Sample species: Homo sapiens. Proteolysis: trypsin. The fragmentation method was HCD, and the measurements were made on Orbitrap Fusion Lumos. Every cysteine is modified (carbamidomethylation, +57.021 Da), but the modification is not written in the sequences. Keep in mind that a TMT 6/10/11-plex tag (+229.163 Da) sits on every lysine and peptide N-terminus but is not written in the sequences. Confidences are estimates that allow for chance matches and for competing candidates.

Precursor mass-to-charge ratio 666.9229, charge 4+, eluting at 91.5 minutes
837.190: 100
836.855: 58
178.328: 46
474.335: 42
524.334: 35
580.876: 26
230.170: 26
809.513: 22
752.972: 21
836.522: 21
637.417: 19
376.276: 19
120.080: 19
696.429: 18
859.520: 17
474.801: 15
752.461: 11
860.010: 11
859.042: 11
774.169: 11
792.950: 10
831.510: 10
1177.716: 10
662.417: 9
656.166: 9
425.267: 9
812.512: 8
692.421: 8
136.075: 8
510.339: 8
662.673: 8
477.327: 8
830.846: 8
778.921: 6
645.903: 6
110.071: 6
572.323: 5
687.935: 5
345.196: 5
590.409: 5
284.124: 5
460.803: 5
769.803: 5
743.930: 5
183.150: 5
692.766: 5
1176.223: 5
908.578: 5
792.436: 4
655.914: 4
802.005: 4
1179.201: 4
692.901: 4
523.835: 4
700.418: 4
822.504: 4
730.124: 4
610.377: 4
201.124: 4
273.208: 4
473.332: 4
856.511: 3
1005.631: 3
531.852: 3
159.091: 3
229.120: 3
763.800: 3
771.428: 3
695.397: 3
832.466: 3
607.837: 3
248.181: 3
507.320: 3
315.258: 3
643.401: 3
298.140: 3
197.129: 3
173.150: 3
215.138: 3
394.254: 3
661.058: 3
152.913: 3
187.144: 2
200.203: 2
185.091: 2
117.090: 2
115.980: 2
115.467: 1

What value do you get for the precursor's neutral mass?
Applying (m/z − 1.00728) × 4 yields 2663.662 Da.

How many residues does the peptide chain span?
15 residues long.

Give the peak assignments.
376.276 → y1
477.327 → y2
590.409 → y3
474.335 → y4^2+
531.852 → y5^2+
645.903 → y7^2+
696.429 → y8^2+
752.972 → y9^2+
809.513 → y10^2+
859.042 → y11^2+
908.578 → y12^2+
774.169 → y14^3+
345.196 → b1
425.267 → b3^2+
474.801 → b4^2+
524.334 → b5^2+
580.876 → b6^2+
637.417 → b7^2+
687.935 → b8^2+
752.461 → b9^2+
802.005 → b10^2+
859.520 → b11^2+
692.421 → b12^3+
730.124 → b13^3+
763.800 → b14^3+
831.510 → b3-H2O
662.417 → precursor-H2O^4+
662.673 → precursor-NH3^4+
187.144 → int(LT-CO)
197.129 → int(LT-H2O)
201.124 → int(EV-CO)
215.138 → int(LT)
229.120 → int(EV)
120.080 → Imm-F
230.170 → intact tag

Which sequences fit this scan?
DFKVVLLTEVDKLTK (high, 99%)

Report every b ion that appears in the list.
b1, b3, b4, b5, b6, b7, b8, b9, b10, b11, b12, b13 and b14.

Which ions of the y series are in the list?
y1, y2, y3, y4, y5, y7, y8, y9, y10, y11, y12 and y14.

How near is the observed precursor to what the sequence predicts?
The theoretical value, m/z 666.9235, yields a relative error of -0.9 ppm.